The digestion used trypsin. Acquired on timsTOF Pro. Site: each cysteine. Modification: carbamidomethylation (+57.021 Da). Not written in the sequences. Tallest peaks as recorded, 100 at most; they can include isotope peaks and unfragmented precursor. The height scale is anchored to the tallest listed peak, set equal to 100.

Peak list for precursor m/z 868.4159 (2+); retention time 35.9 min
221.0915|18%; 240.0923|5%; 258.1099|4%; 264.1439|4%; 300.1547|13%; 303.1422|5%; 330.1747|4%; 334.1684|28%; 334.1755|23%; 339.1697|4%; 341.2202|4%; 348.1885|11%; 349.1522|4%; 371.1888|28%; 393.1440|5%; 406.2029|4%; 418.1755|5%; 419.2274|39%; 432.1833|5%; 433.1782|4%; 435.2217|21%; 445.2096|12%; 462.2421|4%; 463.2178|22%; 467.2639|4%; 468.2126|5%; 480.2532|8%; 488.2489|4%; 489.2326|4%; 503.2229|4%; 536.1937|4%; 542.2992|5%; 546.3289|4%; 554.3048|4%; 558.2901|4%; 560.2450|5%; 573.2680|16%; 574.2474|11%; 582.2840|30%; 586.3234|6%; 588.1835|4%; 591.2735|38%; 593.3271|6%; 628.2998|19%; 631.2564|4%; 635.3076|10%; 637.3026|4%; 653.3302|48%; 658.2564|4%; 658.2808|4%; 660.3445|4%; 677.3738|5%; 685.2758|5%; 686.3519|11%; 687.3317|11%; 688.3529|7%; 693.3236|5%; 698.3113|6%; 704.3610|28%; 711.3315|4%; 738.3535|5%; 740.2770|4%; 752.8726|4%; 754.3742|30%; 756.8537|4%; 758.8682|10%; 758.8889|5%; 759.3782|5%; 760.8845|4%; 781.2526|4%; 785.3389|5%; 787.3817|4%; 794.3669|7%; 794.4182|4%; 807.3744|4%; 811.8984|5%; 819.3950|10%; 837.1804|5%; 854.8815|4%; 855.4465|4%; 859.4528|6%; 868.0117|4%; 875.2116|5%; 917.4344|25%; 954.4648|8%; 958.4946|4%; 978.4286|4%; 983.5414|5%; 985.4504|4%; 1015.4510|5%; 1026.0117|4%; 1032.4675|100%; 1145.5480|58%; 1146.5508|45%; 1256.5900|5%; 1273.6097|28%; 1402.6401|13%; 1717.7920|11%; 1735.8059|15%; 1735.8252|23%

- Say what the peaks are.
  m/z 348.1885: y3 +SNK
m/z 419.2274: y4 +A
m/z 582.2840: y5 +Y
m/z 653.3302: y6 +A
m/z 754.3742: y7 +T
m/z 917.4344: y8 +Y
m/z 1032.4675: y9 +D
m/z 1145.5480: y10 +I
m/z 573.2680: y10++
m/z 1273.6097: y11 +Q
m/z 637.3026: y11++
m/z 1402.6401: y12 +E
m/z 221.0915: b2 +GY
m/z 334.1755: b3 +L
m/z 463.2178: b4 +E
m/z 591.2735: b5 +Q
m/z 704.3610: b6 +I
m/z 819.3950: b7 +D
m/z 330.1747: y3-H2O
m/z 635.3076: y6-H2O
m/z 1015.4510: y9-NH3
m/z 1256.5900: y11-NH3
m/z 628.2998: y11-H2O++
m/z 693.3236: y12-NH3++
m/z 445.2096: b4-H2O
m/z 574.2474: b5-NH3
m/z 686.3519: b6-H2O
m/z 687.3317: b6-NH3
m/z 435.2217: a4
m/z 1735.8059: precursor
m/z 258.1099: int EQ
m/z 1146.5508: y10 M+1

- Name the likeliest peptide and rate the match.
  - GYLEQIDYTAYASNK: 99%

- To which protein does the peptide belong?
  Uncharacterized protein (CCNA_02105, A0A0H3CB42), residues 30 to 44.

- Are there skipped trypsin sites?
  The peptide contains none.

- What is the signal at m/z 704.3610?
  The ion b6 accounts for m/z 704.3610: the first 6 residues (GYLEQI), charge 1+.